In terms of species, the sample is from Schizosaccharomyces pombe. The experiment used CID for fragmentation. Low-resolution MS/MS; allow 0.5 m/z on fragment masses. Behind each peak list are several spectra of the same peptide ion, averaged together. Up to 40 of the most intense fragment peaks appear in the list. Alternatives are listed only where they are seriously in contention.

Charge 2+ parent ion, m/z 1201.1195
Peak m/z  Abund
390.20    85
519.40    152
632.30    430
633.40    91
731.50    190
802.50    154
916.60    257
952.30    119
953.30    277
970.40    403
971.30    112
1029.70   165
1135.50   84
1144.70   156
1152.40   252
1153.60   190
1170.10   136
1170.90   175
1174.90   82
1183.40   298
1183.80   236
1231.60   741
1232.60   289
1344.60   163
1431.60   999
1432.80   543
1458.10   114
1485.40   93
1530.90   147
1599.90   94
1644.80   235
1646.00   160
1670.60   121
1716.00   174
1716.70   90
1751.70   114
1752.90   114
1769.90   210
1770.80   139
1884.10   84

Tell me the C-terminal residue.
R (arginine).

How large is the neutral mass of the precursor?
Using (m/z − 1.00728) × 2, the mass is 2400.224 Da.

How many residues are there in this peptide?
The peptide is 22 residues long.

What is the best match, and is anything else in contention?
#1 TSQIQQANVSISDLNAVLENTR - 99%

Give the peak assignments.
1431.60 [y13], 1231.60 [y11], 632.30 [y5], 970.40 [b9], 1232.60 [y11 M+1], 916.60 [y8], 1644.80 [y15], 1769.90 [b17], 731.50 [y6], 1170.90 [b11], 1716.00 [y16], 1029.70 [y9], 1344.60 [y12], 1646.00 [y15 M+1], 1144.70 [y10], 802.50 [y7], 519.40 [y4], 1530.90 [y14], 1770.80 [b17 M+1], 971.30 [b9 M+1], 1599.90 [b15], 633.40 [y5 M+1], 390.20 [y3]